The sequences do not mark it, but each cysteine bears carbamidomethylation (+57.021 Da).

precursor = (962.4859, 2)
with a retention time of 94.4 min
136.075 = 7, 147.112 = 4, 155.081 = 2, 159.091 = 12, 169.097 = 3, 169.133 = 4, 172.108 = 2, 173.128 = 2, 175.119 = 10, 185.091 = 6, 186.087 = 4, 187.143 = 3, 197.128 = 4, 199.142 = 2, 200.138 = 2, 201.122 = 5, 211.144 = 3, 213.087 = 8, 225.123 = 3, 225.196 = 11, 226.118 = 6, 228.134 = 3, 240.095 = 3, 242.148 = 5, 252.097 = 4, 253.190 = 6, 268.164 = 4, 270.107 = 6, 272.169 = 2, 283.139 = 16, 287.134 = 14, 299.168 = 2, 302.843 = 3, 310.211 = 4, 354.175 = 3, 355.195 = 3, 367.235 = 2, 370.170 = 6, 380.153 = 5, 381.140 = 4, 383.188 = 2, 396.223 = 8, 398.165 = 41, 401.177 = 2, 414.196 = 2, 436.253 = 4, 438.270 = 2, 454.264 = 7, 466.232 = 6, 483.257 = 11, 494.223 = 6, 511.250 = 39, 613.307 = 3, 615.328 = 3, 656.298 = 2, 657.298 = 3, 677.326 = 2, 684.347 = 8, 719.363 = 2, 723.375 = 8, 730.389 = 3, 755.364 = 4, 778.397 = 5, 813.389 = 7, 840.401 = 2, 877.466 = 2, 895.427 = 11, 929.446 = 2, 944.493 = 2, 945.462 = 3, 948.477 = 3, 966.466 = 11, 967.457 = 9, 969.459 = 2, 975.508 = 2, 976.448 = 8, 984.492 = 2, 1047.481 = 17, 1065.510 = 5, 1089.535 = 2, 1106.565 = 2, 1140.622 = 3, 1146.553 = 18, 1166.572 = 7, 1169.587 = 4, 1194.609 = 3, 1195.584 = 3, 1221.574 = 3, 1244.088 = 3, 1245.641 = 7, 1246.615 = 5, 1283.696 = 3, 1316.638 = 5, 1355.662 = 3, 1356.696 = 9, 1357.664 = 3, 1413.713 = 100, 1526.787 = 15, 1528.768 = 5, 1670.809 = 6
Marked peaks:
175.119	y1
466.232	y3
613.307	y4
684.347	y5
813.389	y6
976.448	y7
1047.481	y8
1146.553	y9
1245.641	y10
1316.638	y11
1413.713	y12
1526.787	y13
213.087	b2
270.107	b3
398.165	b4
511.250	b5
778.397	b8
877.466	b9
252.097	b3-H2O
380.153	b4-H2O
381.140	b4-NH3
494.223	b5-NH3
185.091	a2
370.170	a4
483.257	a5
155.081	internal PG
169.097	internal PA
186.087	internal GQ
199.142	internal VV
211.144	internal LP
242.148	internal QL
268.164	internal PAV
283.139	internal PGQ
299.168	internal GQL
367.235	internal PAVV
396.223	internal PGQL
438.270	internal PAVVA
136.075	imm. Y
First choice: DPGQLPAVVAYEAFYQR
Chance of being right: 0.99
Mods: none
Formula: C89H130N22O26
Bonds covered: 14 of 16
From protein: NPC1-like intracellular cholesterol transporter 1 (Npc1l1, Q6T3U4)
Protein's organism: Mus musculus
Measured neutral mass: 1922.957 Da
Residues whose order the peaks leave open: D1-P2, Y15-Q16

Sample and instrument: Sampled organism(s): Mus musculus. Recorded for this sample: strain: C57BL/6; material: jejunum enterocytes. The proteins underwent trypsin digestion. Ions fragmented via HCD.